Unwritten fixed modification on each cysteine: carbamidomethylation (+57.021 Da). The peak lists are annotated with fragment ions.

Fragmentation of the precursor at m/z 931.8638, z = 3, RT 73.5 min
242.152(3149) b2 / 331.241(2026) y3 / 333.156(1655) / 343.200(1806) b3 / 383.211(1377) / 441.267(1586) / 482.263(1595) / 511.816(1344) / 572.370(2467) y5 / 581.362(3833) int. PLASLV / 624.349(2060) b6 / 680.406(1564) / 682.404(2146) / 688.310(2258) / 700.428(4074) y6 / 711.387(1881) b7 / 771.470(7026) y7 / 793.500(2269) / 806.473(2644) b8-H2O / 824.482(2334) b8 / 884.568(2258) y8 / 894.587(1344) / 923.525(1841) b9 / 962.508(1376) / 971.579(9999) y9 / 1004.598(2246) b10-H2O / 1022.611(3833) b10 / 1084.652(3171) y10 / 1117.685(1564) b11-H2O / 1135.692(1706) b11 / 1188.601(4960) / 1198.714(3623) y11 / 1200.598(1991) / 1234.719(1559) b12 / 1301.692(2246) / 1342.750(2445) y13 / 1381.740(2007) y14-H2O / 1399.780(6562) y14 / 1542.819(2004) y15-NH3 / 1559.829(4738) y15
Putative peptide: LQTPLASLVVIVCGGSNISLAQLQALK
Confidence: confident, 99%
Alternatives: none found
Molecular formula: C124H217N33O37S; Precursor mass error: -4.9 ppm; Backbone bonds with an ion: 19 of 26; Order not fixed by the main ion series: L1-Q2, P4-A6, G15-S16, L23-Q24, A25-K27

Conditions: Digestion was done with trypsin.